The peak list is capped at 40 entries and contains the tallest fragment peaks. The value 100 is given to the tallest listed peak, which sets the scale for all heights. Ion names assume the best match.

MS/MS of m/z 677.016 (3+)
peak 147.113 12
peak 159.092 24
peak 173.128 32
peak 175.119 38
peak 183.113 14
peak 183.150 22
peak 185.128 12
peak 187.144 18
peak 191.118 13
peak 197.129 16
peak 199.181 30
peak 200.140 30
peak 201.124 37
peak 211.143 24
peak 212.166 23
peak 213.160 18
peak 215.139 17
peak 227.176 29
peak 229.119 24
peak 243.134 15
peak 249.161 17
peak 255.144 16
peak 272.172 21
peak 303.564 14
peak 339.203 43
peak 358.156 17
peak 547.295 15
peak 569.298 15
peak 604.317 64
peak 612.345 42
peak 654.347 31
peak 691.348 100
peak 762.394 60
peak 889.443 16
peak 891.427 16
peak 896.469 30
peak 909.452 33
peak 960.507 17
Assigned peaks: y1 175.12 | a2 197.13 | y2-17 255.14 | y2 272.17 | internal-PLQ 339.20 | internal-DLE 358.16 | y4 547.30 | y5 604.32 | y6 691.35 | y8 909.45
Top hit: [Gln->pyro-Glu]-QIPLQSLDLEFASGFQPR
Confidence in the match: probable
Molecular formula: C93H141N23O28 | Theoretical neutral mass: 2028.0316 Da | Explained intensity: 36% | Backbone bonds with an ion: 6 of 17 | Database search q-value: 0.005 | Source protein: ER membrane protein complex subunit 1 (EMC1, A0A3Q1M901) | Location: 299-316

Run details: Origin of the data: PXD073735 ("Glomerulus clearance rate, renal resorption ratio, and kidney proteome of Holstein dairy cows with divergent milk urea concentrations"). The sample derives from Bos taurus. Recorded for this sample: strain: German Holstein; material: kidney cortex and medulla; medium: total mixed ration, 15% crude protein. enzyme=trypsin. Instrument used: Q Exactive HF.